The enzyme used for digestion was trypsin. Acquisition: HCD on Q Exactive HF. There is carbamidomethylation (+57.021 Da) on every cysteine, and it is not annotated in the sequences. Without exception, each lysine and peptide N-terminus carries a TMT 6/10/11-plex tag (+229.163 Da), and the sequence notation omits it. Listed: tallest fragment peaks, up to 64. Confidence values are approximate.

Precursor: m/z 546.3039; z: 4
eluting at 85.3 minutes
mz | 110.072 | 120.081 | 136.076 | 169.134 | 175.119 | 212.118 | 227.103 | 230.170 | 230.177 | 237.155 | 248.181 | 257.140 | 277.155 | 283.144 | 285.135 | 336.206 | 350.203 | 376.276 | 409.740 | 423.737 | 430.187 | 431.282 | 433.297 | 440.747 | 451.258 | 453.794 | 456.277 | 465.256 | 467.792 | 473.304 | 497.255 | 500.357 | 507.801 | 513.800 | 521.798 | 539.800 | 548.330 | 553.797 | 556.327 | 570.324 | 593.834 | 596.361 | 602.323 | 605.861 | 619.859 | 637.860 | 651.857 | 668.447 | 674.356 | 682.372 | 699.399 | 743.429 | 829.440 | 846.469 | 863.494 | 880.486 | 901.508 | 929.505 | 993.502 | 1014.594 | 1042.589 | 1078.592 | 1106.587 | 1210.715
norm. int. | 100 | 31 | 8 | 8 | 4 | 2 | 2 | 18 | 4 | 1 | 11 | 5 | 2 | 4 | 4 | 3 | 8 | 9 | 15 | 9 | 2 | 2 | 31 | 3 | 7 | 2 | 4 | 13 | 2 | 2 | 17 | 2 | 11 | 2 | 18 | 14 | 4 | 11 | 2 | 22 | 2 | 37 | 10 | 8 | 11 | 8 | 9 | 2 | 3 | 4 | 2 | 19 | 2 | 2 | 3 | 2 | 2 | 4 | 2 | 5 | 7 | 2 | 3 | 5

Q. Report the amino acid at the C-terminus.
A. Lysine, K.

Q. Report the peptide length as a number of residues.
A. Its length is 14 residues.

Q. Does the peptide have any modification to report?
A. Yes (oxidation on M6).

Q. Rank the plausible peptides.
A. SRPEFM(ox)LPVHFYGK
Match probability: 0.99
Other contenders: nothing close

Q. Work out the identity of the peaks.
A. {"110.07": "imm H", "120.08": "imm F", "136.08": "imm Y", "227.10": "PE internal", "230.17": "tag ion", "237.16": "b2(2+)", "257.14": "HF-CO internal", "285.14": "HF internal", "350.20": "b4(2+)", "376.28": "y1", "423.74": "b5(2+)", "433.30": "y2", "440.75": "y5(2+)", "456.28": "b2-NH3", "473.30": "b2", "497.26": "b6(2+)", "553.80": "b7(2+)", "596.36": "y3", "602.32": "b8(2+)", "651.86": "b9(2+)", "682.37": "b4-NH3", "699.40": "b4", "743.43": "y4", "829.44": "b5-NH3", "846.47": "b5", "880.49": "y5", "929.51": "b6-CH4SO", "993.50": "b6", "1042.59": "b7-CH4SO", "1078.59": "a7", "1106.59": "b7"}

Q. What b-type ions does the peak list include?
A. b2, b4, b5, b6, b7, b8 and b9.

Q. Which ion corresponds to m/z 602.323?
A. mz=602.323; ion=b8(2+); description=the first 8 residues (SRPEFMLP), charge 2+

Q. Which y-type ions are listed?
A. y1, y2, y3, y4 and y5.